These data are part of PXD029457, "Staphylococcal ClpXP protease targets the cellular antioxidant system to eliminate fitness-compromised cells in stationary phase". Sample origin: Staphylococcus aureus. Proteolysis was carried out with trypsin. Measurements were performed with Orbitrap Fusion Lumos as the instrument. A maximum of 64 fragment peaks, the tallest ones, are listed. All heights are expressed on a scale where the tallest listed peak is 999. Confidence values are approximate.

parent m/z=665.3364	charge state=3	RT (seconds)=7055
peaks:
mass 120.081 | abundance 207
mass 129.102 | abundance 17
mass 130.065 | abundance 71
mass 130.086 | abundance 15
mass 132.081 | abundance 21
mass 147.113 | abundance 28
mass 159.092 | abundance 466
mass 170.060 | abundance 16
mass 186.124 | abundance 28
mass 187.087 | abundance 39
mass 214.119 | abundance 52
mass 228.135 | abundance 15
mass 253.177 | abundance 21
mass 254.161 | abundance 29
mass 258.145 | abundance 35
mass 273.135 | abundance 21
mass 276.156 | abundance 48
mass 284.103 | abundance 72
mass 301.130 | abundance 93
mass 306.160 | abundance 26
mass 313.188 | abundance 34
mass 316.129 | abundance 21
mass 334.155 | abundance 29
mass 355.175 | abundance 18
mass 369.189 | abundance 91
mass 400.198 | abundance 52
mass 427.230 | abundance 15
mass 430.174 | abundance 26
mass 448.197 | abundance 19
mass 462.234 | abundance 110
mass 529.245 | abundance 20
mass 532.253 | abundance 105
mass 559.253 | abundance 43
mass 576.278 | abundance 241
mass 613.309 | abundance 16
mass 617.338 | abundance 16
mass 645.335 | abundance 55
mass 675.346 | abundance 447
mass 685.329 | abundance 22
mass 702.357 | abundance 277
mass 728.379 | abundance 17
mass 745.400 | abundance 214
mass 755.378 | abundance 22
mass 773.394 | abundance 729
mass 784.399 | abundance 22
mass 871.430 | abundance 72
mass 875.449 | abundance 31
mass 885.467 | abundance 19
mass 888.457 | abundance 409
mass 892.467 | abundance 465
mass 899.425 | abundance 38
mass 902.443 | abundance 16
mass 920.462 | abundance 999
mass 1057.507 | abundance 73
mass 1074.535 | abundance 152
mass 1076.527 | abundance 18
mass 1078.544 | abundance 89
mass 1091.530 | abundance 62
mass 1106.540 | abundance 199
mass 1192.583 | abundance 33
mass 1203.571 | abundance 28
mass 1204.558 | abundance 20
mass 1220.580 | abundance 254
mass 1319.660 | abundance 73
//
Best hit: RPDYIGAFWNVVNWEK [99%]
Formula: C95H132N24O24 | Calculated monoisotopic mass: 1992.9846 Da | Matched intensity: 92% | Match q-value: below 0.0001 | Source protein: Superoxide dismutase [Mn/Fe] 1 (sodA, P0A0J1) | Location: 175-190 | Observed mass: 1992.987 Da
Labelled peaks: 120.081 -> immonium F; 129.102 -> y1-18; 130.086 -> y1-17; 147.113 -> y1; 159.092 -> immonium W; 186.124 -> int. NV-28; 214.119 -> int. NV; 254.161 -> b2; 258.145 -> y2-18; 273.135 -> int. WN-28; 276.156 -> y2; 301.130 -> int. WN; 306.160 -> int. FW-28; 313.188 -> int. NVV; 316.129 -> int. WE; 334.155 -> int. FW; 369.189 -> b3; 400.198 -> int. WNV; 427.230 -> int. NVVN; 430.174 -> int. NWE; 448.197 -> int. FWN; 462.234 -> y3; 529.245 -> int. VNWE; 532.253 -> b4; 559.253 -> y4-17; 576.278 -> y4; 617.338 -> a5; 645.335 -> b5; 675.346 -> y5; 685.329 -> b6-17; 702.357 -> b6; 745.400 -> a7; 755.378 -> b7-18; 773.394 -> b7; 871.430 -> y7-17; 888.457 -> y7; 892.467 -> a8; 920.462 -> b8; 1057.507 -> y8-17; 1074.535 -> y8; 1078.544 -> a9; 1106.540 -> b9; 1192.583 -> a10; 1220.580 -> b10; 1319.660 -> b11